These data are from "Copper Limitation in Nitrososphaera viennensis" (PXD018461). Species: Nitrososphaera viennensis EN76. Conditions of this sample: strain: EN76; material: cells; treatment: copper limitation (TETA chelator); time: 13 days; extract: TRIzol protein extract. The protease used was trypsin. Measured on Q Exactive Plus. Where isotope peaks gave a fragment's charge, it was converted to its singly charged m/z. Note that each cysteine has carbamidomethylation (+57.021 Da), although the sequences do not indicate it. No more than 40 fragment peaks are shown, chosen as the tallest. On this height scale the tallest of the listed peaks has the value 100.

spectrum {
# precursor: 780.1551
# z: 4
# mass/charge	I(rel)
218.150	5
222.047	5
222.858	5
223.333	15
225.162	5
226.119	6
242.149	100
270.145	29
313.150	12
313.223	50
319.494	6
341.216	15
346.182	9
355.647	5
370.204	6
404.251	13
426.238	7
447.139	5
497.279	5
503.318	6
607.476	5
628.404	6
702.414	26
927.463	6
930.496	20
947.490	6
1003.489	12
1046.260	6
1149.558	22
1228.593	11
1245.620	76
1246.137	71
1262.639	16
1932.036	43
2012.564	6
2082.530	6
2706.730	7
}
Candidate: ALGVSSISDDELAAALDKVISDNMAQVKEK [highly likely]
Formula: C132H225N35O49S | Theoretical neutral mass: 3116.5911 Da | Error: +0.1 ppm | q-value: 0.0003 | Protein: Glutamyl-tRNA(Gln) amidotransferase subunit E (gatE, A0A060HG15) | Species: Nitrososphaera viennensis
Annotation:
* 242.15 = b3
* 313.22 = a4
* 341.22 = b4
* 404.25 = y3
* 497.28 = y13^3+
* 503.32 = y4
* 702.41 = y6
* 930.50 = y17^2+
* 947.49 = y8
* 1149.56 = y10
* 1245.62 = y23^2+
* 1262.64 = y11